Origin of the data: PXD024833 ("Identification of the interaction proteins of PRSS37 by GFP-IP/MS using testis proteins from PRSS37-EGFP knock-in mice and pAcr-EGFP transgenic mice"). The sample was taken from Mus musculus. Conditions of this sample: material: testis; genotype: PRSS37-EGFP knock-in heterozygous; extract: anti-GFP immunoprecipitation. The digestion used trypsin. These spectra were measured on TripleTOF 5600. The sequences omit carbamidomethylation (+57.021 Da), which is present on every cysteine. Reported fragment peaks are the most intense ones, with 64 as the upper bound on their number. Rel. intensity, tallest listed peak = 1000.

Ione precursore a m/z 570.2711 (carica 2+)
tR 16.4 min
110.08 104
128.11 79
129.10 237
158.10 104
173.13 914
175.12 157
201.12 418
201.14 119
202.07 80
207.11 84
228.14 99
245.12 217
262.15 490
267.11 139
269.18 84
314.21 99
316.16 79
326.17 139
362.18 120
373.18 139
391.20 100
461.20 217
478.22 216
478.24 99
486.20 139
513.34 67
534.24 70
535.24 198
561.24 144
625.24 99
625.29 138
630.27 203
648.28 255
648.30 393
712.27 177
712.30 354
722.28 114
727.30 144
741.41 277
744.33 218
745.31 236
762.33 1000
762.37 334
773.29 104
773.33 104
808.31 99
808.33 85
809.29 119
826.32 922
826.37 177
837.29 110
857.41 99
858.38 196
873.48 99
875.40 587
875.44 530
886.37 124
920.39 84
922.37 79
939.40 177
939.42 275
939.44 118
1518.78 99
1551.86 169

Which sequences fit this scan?
SIINSM[+15.9949]SESR (very high)

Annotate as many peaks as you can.
173.13 a2 | 175.12 y1 | 201.12 b2 | 245.12 y2-NH3 | 262.15 y2 | 314.21 b3 | 373.18 y3-H2O | 391.20 y3 | 461.20 y4-NH3 | 478.22 y4 | 712.30 y6 | 762.33 y7-CH4SO | 808.33 y7-H2O | 826.32 y7 | 939.42 y8